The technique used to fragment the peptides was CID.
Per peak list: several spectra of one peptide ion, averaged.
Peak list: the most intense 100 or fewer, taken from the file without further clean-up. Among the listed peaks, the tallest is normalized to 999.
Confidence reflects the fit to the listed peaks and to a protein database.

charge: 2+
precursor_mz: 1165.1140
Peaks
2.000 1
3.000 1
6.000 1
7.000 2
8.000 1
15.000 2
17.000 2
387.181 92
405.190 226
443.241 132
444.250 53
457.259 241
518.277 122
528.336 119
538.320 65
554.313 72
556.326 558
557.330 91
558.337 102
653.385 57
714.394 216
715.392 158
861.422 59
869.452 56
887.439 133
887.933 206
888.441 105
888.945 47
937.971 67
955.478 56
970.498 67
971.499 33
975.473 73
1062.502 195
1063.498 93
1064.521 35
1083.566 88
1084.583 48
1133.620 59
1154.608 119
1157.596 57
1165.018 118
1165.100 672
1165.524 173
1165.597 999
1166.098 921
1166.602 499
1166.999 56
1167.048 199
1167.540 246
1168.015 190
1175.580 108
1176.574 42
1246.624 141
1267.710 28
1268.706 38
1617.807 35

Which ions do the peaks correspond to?
* 1165.597 = parent²⁺ 13C
* 1166.098 = parent²⁺ 13C2
* 1165.100 = parent²⁺
* 556.326 = b5
* 1166.602 = parent²⁺ 13C3
* 457.259 = b4
* 405.190 = y3
* 714.394 = y6
* 887.933 = y16²⁺ 13C
* 1062.502 = y9
* 715.392 = y6 13C
* 1246.624 = y11
* 887.439 = y16²⁺
* 443.241 = internal-TLEV
* 518.277 = y4
* 528.336 = a5
* 1154.608 = b11
* 1175.580 = y10
* 888.441 = y16²⁺ 13C2
* 1063.498 = y9 13C
* 387.181 = y3-H2O
* 557.330 = b5 13C
* 1083.566 = b10
* 975.473 = y8
* 970.498 = b9
* 538.320 = b5-H2O
* 861.422 = y7
* 653.385 = b6
* 1157.596 = y10-H2O
* 869.452 = b8
* 444.250 = internal-TLEV 13C
* 1084.583 = b10 13C
* 888.945 = y16²⁺ 13C3
* 1176.574 = y10 13C
* 1268.706 = b12 13C
* 971.499 = b9 13C
* 1267.710 = b12

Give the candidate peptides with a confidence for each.
ITLEVPSETIALSNM[+15.9949]PVIEEK [firm, 99%]